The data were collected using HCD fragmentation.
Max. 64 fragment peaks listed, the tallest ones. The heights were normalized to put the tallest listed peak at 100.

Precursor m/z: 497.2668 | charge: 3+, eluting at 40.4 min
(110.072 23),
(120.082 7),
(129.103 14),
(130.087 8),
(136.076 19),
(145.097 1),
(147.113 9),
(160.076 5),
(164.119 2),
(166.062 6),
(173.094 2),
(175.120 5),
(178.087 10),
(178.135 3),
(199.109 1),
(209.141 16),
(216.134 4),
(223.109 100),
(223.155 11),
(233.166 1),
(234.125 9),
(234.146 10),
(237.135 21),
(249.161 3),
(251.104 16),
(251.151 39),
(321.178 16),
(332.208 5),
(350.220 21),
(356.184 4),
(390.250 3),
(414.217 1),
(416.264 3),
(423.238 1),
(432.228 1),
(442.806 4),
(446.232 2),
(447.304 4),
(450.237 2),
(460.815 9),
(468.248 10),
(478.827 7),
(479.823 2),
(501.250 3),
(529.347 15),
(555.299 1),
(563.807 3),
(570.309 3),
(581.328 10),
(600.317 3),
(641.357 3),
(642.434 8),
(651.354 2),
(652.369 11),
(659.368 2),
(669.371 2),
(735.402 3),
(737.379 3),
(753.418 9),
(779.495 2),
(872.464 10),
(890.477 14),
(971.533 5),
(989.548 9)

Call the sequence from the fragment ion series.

At charge 3+, a precursor m/z of 497.2668 gives a neutral mass of 1488.779 Da.

y-ion ladder, read starting at the C-terminus, from H2O plus a proton (19.018):
y1 147.113: +128.095 = K
y2 234.146: +87.033 = S
y3 321.178: +87.032 = S
y4 468.248: +147.070 = F
y5 581.328: +113.080 = L/I
y6 652.369: +71.041 = A
y7 753.418: +101.049 = T
y8 890.477: +137.059 = H
y9 989.548: +99.071 = V
Remainder from the last y ion to MH+: 500.24 = residues not identified by this step

Starting from a proton (1.007), the b series reads from the N-terminus:
b2 251.104: +250.097 = a gap consistent with S + Y
b4 501.250: +250.146 = a gap consistent with H + L/I
b5 600.317: +99.067 = V
b6 737.379: +137.062 = H

That gives (250.097 Da)(250.146 Da)VHTALFSSK; these steps do not settle the rest. Read L as L or I.

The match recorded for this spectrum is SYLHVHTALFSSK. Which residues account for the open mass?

- SY: calculated 250.095, observed 250.097
- LH: calculated 250.143, observed 250.146
The peptide's calculated mass is 1488.773 Da.

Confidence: secure
Assignments: [(147.113, "y1"), (234.146, "y2"), (321.178, "y3"), (468.248, "y4"), (581.328, "y5"), (652.369, "y6"), (753.418, "y7"), (890.477, "y8"), (989.548, "y9"), (563.807, "y10^2"), (251.104, "b2"), (501.250, "b4"), (600.317, "b5"), (737.379, "b6"), (129.103, "y1-18"), (130.087, "y1-17"), (216.134, "y2-18"), (450.237, "y4-18"), (735.402, "y7-18"), (872.464, "y8-18"), (971.533, "y9-18"), (555.299, "y10-17^2"), (446.232, "b8-18^2"), (223.109, "a2"), (145.097, "int TA-28"), (173.094, "int TA"), (209.141, "int HV-28"), (223.155, "int LH-28"), (237.135, "int HV"), (251.151, "int LH"), (350.220, "int LHV"), (414.217, "int YLH"), (423.238, "int HTAL"), (110.072, "H immonium"), (120.082, "F immonium"), (136.076, "Y immonium")]